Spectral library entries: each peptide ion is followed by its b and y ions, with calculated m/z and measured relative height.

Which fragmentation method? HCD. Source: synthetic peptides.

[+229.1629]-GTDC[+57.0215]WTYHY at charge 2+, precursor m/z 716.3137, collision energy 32
182.081  3 y1
287.192  2 b1
319.140  91 y2
482.203  14 y3
503.266  41 b3
583.251  5 y4
625.777  13 b8++
663.297  43 b4
849.376  46 b5
929.361  5 y6
950.424  100 b6
1113.487  83 b7

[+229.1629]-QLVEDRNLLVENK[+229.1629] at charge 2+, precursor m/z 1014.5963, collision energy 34
358.229  34 b1
376.276  100 y1
490.319  52 y2
570.381  19 b3
607.875  85 y8++
619.361  30 y3
655.885  5 b9++
665.388  24 y9++
699.424  15 b4
705.419  7 b10++
718.430  19 y4
769.941  13 b11++
779.444  5 y11++
814.451  34 b5
826.962  11 b12++
831.514  7 y5
835.986  18 y12++
944.598  9 y6
970.552  10 b6
1058.641  10 y7
1084.595  4 b7
1214.742  19 y8
1310.763  8 b9
1329.769  6 y9
1409.831  6 b10
1538.874  8 b11
1670.964  8 y12

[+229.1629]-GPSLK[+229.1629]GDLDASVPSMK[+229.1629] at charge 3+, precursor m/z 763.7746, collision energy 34
287.192  8 b1
346.204  12 y4++
376.276  20 y1
471.313  6 b5++
507.316  8 y2
557.337  67 b7++
584.361  2 b4
594.348  7 y3
613.879  5 b8++
671.393  83 b9++
691.401  100 y4
706.911  18 b10++
750.427  63 b11++
790.469  7 y5
799.961  38 b12++
853.482  2 y12++
877.501  8 y6
892.004  2 b14++
948.539  17 y7
957.524  3 b15++
1002.066  3 y15++
1063.566  3 y8
1176.650  7 y9

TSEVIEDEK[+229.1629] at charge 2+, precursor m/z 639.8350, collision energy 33
189.087  10 b2
318.130  55 b3
376.276  21 y1
417.198  35 b4
505.318  41 y2
620.345  65 y3
749.388  100 y4
862.472  80 y5
961.540  26 y6

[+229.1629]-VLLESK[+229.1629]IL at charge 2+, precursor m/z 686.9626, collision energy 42
132.102  7 y1
245.186  2 y2
329.239  100 b1
442.323  75 b2
555.407  40 b3
564.873  25 b6++
602.444  15 y3
621.415  13 b7++
684.449  37 b4
689.476  32 y4
771.481  17 b5
818.518  20 y5
931.603  17 y6
1044.687  19 y7

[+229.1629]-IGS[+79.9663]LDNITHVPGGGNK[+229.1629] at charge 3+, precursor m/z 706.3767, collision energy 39
343.254  13 b1
376.276  14 y1
379.722  13 y6++
400.276  3 b2
429.256  1 y7++
490.319  3 y2
547.340  4 y3
604.362  8 y4
630.813  5 b9++
661.383  15 y5
758.436  100 y6
795.385  4 b5
857.504  5 y7
909.428  8 b6
1022.512  4 b7
1123.560  1 b8

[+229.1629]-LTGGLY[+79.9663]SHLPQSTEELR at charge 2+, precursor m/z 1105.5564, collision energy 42
175.119  76 y1
288.203  66 y2
343.254  89 b1
417.246  27 y3
444.302  33 b2
501.323  26 b3
546.288  10 y4
558.345  56 b4
569.778  10 b8++
647.336  11 y5
671.429  34 b5
734.368  18 y6
914.459  24 b6
959.479  100 y8
1001.491  17 b7
1072.563  23 y9
1138.550  15 b8
1209.622  12 y10
1251.634  6 b9
1296.654  16 y11

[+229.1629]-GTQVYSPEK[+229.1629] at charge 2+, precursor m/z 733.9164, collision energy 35
287.192  19 b1
376.276  65 y1
388.239  26 b2
505.318  5 y2
516.298  85 b3
602.371  100 y3
615.366  68 b4
689.403  63 y4
778.430  53 b5
852.466  45 y5
865.462  48 b6
951.535  15 y6
1079.593  7 y7
1091.557  9 b8
1180.641  4 y8